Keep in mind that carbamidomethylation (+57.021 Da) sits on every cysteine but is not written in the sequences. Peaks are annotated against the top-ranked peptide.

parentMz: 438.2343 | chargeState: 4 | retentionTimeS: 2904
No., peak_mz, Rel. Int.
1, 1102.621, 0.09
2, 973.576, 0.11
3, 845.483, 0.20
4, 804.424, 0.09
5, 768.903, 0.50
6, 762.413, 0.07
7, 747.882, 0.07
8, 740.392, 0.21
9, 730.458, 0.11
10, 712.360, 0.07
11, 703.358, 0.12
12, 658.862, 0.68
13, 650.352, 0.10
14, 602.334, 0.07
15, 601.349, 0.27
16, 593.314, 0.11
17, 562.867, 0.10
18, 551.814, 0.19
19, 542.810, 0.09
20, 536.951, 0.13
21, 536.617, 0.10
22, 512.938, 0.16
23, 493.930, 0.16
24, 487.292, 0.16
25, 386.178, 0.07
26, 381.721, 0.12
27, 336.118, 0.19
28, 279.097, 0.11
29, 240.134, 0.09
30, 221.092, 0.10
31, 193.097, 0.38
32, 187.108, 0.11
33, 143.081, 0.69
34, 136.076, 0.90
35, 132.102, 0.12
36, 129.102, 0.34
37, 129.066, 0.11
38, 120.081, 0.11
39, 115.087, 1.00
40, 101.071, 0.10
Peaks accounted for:
m/z 132.102: y1 +L
m/z 730.458: y6
m/z 845.483: y7 +N[Deamidated]
m/z 973.576: y8 +K
m/z 487.292: y8++
m/z 1102.621: y9 +E
m/z 551.814: y9++
m/z 601.349: y10++ +V
m/z 658.862: y11++ +D
m/z 740.392: y12++ +Y
m/z 493.930: y12+++
m/z 768.903: y13++ +G
m/z 512.938: y13+++
m/z 804.424: y14++ +A
m/z 536.617: y14+++
m/z 143.081: b2 +AA
m/z 542.810: y9-H2O++
m/z 650.352: y11-NH3++
m/z 115.087: a2
m/z 101.071: internal AG-CO
m/z 129.066: internal AG
m/z 193.097: internal GY-CO
m/z 221.092: internal GY
m/z 279.097: internal YD
m/z 336.118: internal GYD
m/z 136.076: Imm-Y
m/z 536.951: y14+++ iso1
Candidates, best first:
* AAAGYDVEKN[Deamidated]NSRIKL - 95%
Modifications: deamidation on N10 | Calculated monoisotopic mass: 1748.9057 Da | Precursor mass error: +1.4 ppm | Backbone bonds with an ion: 10 of 15 | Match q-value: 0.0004 | Neutral mass: 1748.908 Da

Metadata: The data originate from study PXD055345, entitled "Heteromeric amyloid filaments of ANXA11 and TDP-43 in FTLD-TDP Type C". Sample from Homo sapiens. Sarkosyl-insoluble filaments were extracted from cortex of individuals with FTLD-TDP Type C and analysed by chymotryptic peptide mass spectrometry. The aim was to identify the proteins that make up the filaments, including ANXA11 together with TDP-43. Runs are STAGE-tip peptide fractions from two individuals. Experimental condition: material: prefrontal cortex, sarkosyl-insoluble filament extract; clinical group: FTLD-TDP type C; extract: sarkosyl-insoluble, chymotrypsin digest; fraction: 2. Protease used: chymotrypsin. Fragment spectra were generated by HCD and measured on Q Exactive Plus.